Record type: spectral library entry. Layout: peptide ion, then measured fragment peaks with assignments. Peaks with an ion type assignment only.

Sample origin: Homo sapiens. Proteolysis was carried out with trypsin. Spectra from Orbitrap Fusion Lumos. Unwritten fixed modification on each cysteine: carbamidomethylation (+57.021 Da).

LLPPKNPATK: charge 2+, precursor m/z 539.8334
129.101; 12 = y1-18
130.086; 2 = y1-17
147.112; 4 = y1
199.180; 16 = a2
226.154; 2 = PK internal
227.174; 6 = b2
378.223; 9 = y7^2+
416.249; 2 = y4
417.743; 6 = y8-18^2+
426.750; 100 = y8^2+
437.253; 2 = PPKN internal
530.291; 2 = y5
658.385; 2 = y6
755.440; 17 = y7
852.493; 34 = y8
Match confidence: 0.99

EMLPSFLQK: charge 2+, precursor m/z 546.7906
120.080; 13 = F immonium
129.102; 8 = y1-18
147.112; 6 = y1
233.095; 42 = a2
243.080; 8 = b2-18
257.159; 5 = y2-18
258.145; 12 = y2-17
261.090; 36 = b2
275.172; 11 = y2
314.149; 7 = PSF-18 internal
332.160; 12 = PSF internal
360.208; 33 = y6^2+
388.255; 8 = y3
445.244; 10 = LPSF internal
476.247; 6 = SFLQ internal
535.323; 8 = y4
573.302; 9 = PSFLQ internal
622.355; 19 = y5
719.407; 100 = y6
832.490; 20 = y7
Match confidence: 0.99

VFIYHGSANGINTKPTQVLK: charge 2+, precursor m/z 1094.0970
219.148; 16 = a2
247.144; 47 = b2
309.156; 12 = PTQ-18 internal
327.165; 23 = PTQ internal
360.229; 33 = b3
426.233; 30 = PTQV internal
539.321; 17 = PTQVL internal
632.359; 34 = a5
660.348; 29 = b5
667.420; 12 = y6-18
685.424; 100 = y6
832.951; 23 = y16^2+
914.505; 15 = y17^2+
914.981; 20 = b17^2+
964.505; 13 = b18^2+
989.477; 25 = b9
1046.512; 15 = b10
1085.577; 32 = parent-17^2+
1159.589; 28 = b11
1273.616; 18 = b12
1312.761; 18 = y12
1374.697; 19 = b13
1484.777; 16 = b14-18
1502.761; 35 = b14
1527.844; 70 = y15
1664.903; 24 = y16
Match confidence: 0.99